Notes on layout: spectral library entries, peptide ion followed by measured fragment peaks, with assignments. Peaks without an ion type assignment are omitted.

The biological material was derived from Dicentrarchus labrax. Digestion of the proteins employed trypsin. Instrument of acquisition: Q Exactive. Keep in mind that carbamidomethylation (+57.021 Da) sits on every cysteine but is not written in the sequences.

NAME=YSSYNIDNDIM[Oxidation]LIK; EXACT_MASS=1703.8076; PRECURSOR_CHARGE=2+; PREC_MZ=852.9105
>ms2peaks
129.102   12.7 y1-H2O | 130.087   15.0 y1-NH3 | 136.076   100.0 immonium Y | 147.113   24.4 y1 |
200.139   11.0 NI-CO internal | 223.108   42.8 a2 | 228.134   7.2 NI internal | 233.092   32.2 b2-H2O |
251.102   23.0 b2 | 260.197   6.5 y2 | 278.113   12.4 YN internal | 320.124   43.2 b3-H2O |
338.135   7.4 b3 | 345.105   7.1 DND internal | 347.134   5.7 SYN-H2O internal | 365.146   8.8 SYN internal |
373.281   10.6 y3 | 374.211   6.4 IM[Oxidation]L internal | 456.318   10.0 y4-CH4SO | 458.187   5.8 IDND internal |
490.196   5.1 NDIM[Oxidation] internal | 520.318   15.9 y4 | 569.402   9.5 y5-CH4SO | 598.215   6.1 b5-NH3 |
633.399   14.8 y5 | 684.426   6.4 y6-CH4SO | 748.426   9.4 y6 | 798.472   7.2 y7-CH4SO |
862.470   14.8 y7 | 913.499   38.1 y8-CH4SO | 977.498   48.9 y8 | 1026.583   12.0 y9-CH4SO |
1090.586   15.1 y9 | 1140.620   13.5 y10-CH4SO | 1204.626   22.6 y10 | 1367.688   6.1 y11
How sure: 99%

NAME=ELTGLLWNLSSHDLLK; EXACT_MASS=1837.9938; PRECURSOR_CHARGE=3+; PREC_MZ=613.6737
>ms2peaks
129.102   28.4 y1-H2O | 130.086   22.3 y1-NH3 | 143.118   10.8 GL-CO internal | 147.113   31.0 y1 |
159.077   13.2 TG internal | 159.092   56.9 immonium W | 171.113   11.3 GL internal | 187.144   24.2 y3^2 |
215.139   100.0 a2 | 225.098   6.6 SH internal | 225.123   17.9 b2-H2O | 243.134   14.5 b2 |
254.150   6.8 LTG-H2O internal | 260.198   8.5 y2 | 272.161   38.9 LTG internal | 272.176   14.7 LW-CO internal |
284.197   7.6 GLL internal | 300.171   20.2 LW internal | 301.130   14.4 WN internal | 326.171   15.8 b3-H2O |
340.126   9.0 SHD internal | 373.281   9.4 y3 | 383.193   32.1 b4-H2O | 385.245   7.2 LTGL internal |
414.214   10.2 LWN internal | 427.157   12.1 SSHD internal | 453.210   7.2 SHDL internal | 488.309   13.7 y4 |
496.275   7.6 b5-H2O | 598.310   9.1 y10-NH3^2 | 606.824   11.0 y10^2 | 625.367   15.5 y5 |
663.366   8.6 y11^2 | 712.400   18.8 y6 | 799.431   63.4 y7 | 912.513   34.2 y8 |
1009.530   7.1 y9-NH3 | 1026.557   56.4 y9 | 1212.637   22.5 y10
How sure: 99%

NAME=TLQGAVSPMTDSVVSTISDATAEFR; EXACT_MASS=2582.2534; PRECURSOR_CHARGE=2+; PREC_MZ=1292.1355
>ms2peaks
186.087   10.1 QG internal | 187.144   14.8 a2 | 215.139   10.1 b2 | 228.134   4.8 GAV internal |
242.150   10.4 LQ internal | 257.124   16.7 QGA internal | 322.187   22.3 y2 | 325.187   15.1 b3-H2O |
330.148   5.0 PMT internal | 343.197   14.9 b3 | 356.192   9.2 QGAV internal | 382.208   6.6 b4-H2O |
400.219   7.3 b4 | 443.262   8.4 a5 | 445.175   13.7 PMTD internal | 451.230   8.8 y3 |
453.245   23.5 b5-H2O | 471.256   20.4 b5 | 522.267   15.0 y4 | 532.207   8.4 PMTDS internal |
542.329   5.3 a6 | 552.314   14.4 b6-H2O | 570.324   10.9 b6 | 623.315   11.8 y5 |
631.275   5.4 PMTDSV internal | 639.346   9.0 b7-H2O | 657.356   8.8 b7 | 694.351   48.8 y6 |
809.378   10.9 y7 | 896.410   41.4 y8 | 1009.494   17.1 y9 | 1110.542   18.3 y10 |
1197.574   58.5 y11 | 1296.643   49.5 y12 | 1395.710   11.1 y13 | 1482.743   31.0 y14 |
1597.771   15.3 y15 | 1698.818   18.1 y16 | 1829.854   7.5 y17 | 1908.903   6.5 y18-H2O |
1926.912   100.0 y18 | 1995.937   8.2 y19-H2O | 2013.946   70.0 y19 | 2113.015   17.3 y20 |
2241.077   5.9 y22
How sure: 99%